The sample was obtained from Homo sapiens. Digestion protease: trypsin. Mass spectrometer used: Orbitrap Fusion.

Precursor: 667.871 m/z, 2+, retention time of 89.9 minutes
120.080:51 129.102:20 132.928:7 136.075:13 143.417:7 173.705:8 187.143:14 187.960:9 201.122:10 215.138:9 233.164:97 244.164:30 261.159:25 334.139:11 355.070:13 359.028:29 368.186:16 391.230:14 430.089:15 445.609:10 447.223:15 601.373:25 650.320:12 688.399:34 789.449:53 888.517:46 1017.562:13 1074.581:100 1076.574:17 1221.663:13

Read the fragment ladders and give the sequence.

Precursor (2+) at m/z 667.871: neutral mass 1333.727 Da.

y series, C-terminal residue first, counted from water plus a proton (19.018):
y2 244.164: +225.146 = a gap that could be K + P
y3 391.230: +147.066 = F
y5 601.373: +210.143 = a gap that could be L/I + P
y6 688.399: +87.026 = S
y7 789.449: +101.050 = T
y8 888.517: +99.068 = V
y9 1017.562: +129.045 = E
y10 1074.581: +57.019 = G
y11 1221.663: +147.082 = F
Gap between the last y ion and the whole peptide (MH+): 113.07 = L/I

The b ions, taken from the N-terminus, build up from a proton (1.007):
b2 261.159: +260.152 = a gap that could be F + L/I
b(n) 447.223: +186.064 = a gap that could be W, or A + D, or E + G

Combined: LFGEVTS[210.143 Da]F[225.146 Da]. These steps give only the mass of each gap. L is written for L/I.

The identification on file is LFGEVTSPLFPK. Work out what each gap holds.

PL weighs 210.137, for the gap of 210.143.
PK weighs 225.148, for the gap of 225.146.
The whole peptide comes to 1333.728 Da, against 1333.727 measured.

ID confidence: near certain, 99%
Peak identities:
  244.16 y2 +PK
  391.23 y3 +F
  601.37 y5 +PL
  688.40 y6 +S
  789.45 y7 +T
  888.52 y8 +V
  1017.56 y9 +E
  1074.58 y10 +G
  1221.66 y11 +F
  261.16 b2 +LF
  447.22 b4 +GE
  129.10 y1-18
  233.16 a2
  201.12 int. VT
  334.14 int. FGE
  120.08 immonium F